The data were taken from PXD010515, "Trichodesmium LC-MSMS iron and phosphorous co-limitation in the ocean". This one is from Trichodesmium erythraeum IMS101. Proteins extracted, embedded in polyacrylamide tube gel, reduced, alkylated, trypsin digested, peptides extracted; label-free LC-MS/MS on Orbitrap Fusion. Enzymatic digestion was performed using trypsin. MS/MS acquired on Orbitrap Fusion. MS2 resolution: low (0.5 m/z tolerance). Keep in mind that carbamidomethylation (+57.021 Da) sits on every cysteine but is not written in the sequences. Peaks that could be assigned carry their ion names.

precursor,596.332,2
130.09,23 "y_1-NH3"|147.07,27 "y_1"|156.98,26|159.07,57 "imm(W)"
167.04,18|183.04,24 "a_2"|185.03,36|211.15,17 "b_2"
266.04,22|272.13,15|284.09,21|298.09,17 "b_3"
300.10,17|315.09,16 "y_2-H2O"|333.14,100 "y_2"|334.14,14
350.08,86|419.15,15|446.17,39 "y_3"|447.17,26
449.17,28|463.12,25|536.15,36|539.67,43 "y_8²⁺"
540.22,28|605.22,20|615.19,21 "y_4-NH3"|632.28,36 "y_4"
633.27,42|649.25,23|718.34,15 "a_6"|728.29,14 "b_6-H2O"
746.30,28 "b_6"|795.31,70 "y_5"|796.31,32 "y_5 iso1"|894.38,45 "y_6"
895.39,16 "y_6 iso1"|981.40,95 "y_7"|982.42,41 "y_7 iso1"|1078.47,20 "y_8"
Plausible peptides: {"LPSVYWIWK": "99%"}
Elemental formula: C62H86N12O12
Bonds covered: 8 of 8
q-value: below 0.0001
Protein's organism: Trichodesmium erythraeum
Observed mass: 1190.649 Da